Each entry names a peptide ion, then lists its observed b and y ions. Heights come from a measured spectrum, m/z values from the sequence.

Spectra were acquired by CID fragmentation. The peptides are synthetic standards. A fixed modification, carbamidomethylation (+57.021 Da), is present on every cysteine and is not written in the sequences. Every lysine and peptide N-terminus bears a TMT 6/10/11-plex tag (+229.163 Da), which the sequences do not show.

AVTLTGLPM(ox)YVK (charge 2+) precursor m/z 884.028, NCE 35
301.207	16	b1
376.276	34	y1
400.276	26	b2
475.344	12	y2
501.323	28	b3
526.804	6	y7^2
614.407	40	b4
638.407	16	y3
715.455	52	b5
772.477	100	b6
785.443	4	y4
885.561	38	b7
995.580	8	y6
1052.601	34	y7
1129.649	4	b9
1153.649	30	y8
1266.733	14	y9
1292.712	6	b10
1367.781	22	y10
1391.781	14	b11
1466.849	8	y11

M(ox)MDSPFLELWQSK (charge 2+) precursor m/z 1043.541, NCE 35
463.308	18	y2
591.366	18	y3
623.273	45	b3
710.305	9	b4
777.446	18	y4
890.530	27	y5
1019.572	18	y6
1132.656	18	y7
1196.553	9	b8
1376.778	18	y9
1463.810	100	y10

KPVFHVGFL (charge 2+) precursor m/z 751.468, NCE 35
435.260	1	y4
465.812	10	b4^2
534.342	100	b5^2
572.319	6	y5
583.876	44	b6^2
587.428	20	b1
612.387	58	b7^2
685.921	65	b8^2
719.388	4	y6
783.549	6	b3
915.509	10	y8
930.618	14	b4
1067.677	7	b5

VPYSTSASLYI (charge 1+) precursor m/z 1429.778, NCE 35
589.355	7	b3
676.387	9	b4
777.434	8	b5
864.466	13	b6
935.504	28	b7
1004.494	10	y9
1022.536	44	b8
1101.546	33	y10
1135.620	63	b9
1298.683	100	b10

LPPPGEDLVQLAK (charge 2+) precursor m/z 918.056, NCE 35
343.254	10	b1
376.276	2	y1
447.313	3	y2
560.397	2	y3
649.880	6	y10^2
688.456	4	y4
698.406	22	y11^2
746.932	100	y12^2
787.524	2	y5
900.608	7	y6
935.504	1	b7
1015.635	2	y7
1298.752	6	y10
1388.799	1	b11
1395.804	3	y11
1459.836	1	b12
1492.857	29	y12

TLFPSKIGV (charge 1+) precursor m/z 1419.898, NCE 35
444.302	10	b2
591.370	33	b3
645.450	13	y4
688.423	3	b4
732.482	8	y5
775.455	10	b5
829.534	100	y6
976.603	36	y7
1089.687	15	y8
1132.713	59	b6
1245.797	41	b7
1302.819	8	b8

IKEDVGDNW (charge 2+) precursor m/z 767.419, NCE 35
319.140	1	y2
343.254	3	b1
472.794	73	b4^2
522.329	6	b5^2
550.839	6	b6^2
590.257	3	y5
608.353	100	b7^2
665.374	75	b8^2
700.512	3	b2
705.284	1	y6
829.555	4	b3
944.582	13	b4
1043.650	3	b5
1100.672	2	b6
1191.584	5	y8
1215.698	4	b7

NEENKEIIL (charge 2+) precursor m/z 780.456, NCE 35
344.213	3	b1
473.256	5	b2
537.303	8	b5^2
601.825	5	b6^2
602.298	81	b3
658.367	73	b7^2
714.909	100	b8^2
716.341	5	b4
844.570	2	y5
958.613	5	y6
1087.656	5	y7
1202.642	1	b6
1216.699	2	y8

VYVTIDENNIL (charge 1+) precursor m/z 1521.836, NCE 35
492.302	9	b2
591.370	14	b3
692.418	15	b4
805.502	15	b5
920.529	57	b6
1049.572	23	b7
1163.615	18	b8
1193.605	1	y10
1277.657	59	b9
1390.742	100	b10

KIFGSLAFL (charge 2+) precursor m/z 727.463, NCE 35
279.170	1	y2
452.805	2	b4^2
496.321	14	b5^2
552.863	35	b6^2
587.428	6	b1
588.381	100	b7^2
661.915	57	b8^2
700.512	2	b2
847.581	2	b3
904.602	1	b4
991.634	2	b5
1104.718	2	b6
1175.755	5	b7

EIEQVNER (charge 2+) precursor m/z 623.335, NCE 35
175.119	4	y1
304.162	6	y2
323.169	3	y5^2
359.213	55	b1
418.204	8	y3
444.233	10	y7^2
472.297	36	b2
517.273	11	y4
601.339	100	b3
645.331	67	y5
729.398	82	b4
774.374	37	y6
828.466	72	b5
887.458	73	y7
942.509	36	b6
1071.552	74	b7

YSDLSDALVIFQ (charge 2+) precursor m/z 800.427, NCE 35
294.145	43	y2
407.229	39	y3
506.297	18	y4
595.292	2	b3
619.381	7	y5
690.419	7	y6
708.377	16	b4
805.445	2	y7
892.477	11	y8
910.436	9	b6
981.473	20	b7
1005.562	2	y9
1094.557	36	b8
1120.589	5	y10
1193.625	100	b9
1306.709	100	b10
1453.778	11	b11

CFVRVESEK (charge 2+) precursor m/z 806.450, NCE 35
376.276	100	y1
390.201	13	b1
446.257	3	b5^2
505.318	13	y2
510.779	1	b6^2
537.269	17	b2
538.319	14	y7^2
592.350	89	y3
611.853	17	y8^2
618.816	24	b8^2
636.338	28	b3
721.393	32	y4
792.439	34	b4
820.461	20	y5
891.507	3	b5
976.562	9	y6
1020.550	79	b6
1075.631	4	y7
1107.582	13	b7
1222.699	14	y8
1236.624	72	b8